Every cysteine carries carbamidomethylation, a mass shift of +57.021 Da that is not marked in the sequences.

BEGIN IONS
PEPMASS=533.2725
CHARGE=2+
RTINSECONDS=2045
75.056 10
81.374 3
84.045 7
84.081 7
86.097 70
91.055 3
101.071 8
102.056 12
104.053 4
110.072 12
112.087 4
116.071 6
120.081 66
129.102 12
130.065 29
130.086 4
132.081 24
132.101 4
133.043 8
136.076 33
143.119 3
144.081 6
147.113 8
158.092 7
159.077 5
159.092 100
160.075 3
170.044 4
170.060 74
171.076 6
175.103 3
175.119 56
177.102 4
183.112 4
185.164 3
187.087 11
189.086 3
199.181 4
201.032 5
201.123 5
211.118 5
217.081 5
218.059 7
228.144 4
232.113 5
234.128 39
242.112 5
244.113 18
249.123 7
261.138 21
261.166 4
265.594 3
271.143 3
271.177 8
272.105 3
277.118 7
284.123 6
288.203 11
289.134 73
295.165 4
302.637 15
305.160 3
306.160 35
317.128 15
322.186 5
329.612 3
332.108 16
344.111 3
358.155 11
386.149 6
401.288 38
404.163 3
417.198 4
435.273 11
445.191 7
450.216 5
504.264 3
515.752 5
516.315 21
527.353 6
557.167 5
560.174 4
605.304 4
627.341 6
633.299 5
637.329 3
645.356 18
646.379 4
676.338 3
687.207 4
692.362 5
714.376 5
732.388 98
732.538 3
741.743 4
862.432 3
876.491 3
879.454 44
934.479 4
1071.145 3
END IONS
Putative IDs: {"WFSEDIIR": "99%"}
Modified residues: none; Formula: C50H72N12O14; Calculated monoisotopic mass: 1064.5291 Da; Intensity explained: 49%; Cleavages seen: 7 of 7; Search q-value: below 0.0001; From protein: Non lysosomal glucosylceramidase (EmuJ_000876700, A0A068YFZ6); Taxon: Echinococcus multilocularis; Order taken from the database: none
Assignments:
84.045	immonium E-H2O
86.097	immonium L/I
102.056	immonium E
112.087	immonium R-NH3
120.081	immonium F
158.092	y1-NH3
159.092	immonium W
175.119	y1
189.086	internal-SE-CO
217.081	internal-SE
271.177	y2-NH3
288.203	y2
306.160	a2
332.108	internal-SED
401.288	y3
445.191	internal-SEDI
516.315	y4
627.341	y5-H2O
645.356	y5
714.376	y6-H2O
732.388	y6
862.432	y7-NH3
879.454	y7

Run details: The sample derives from Echinococcus multilocularis. The sample: material: metacestode vesicle tissue; method: nanoLC C18, Q Exactive, data-dependent label-free. The digestion used trypsin. Fragmentation method: HCD.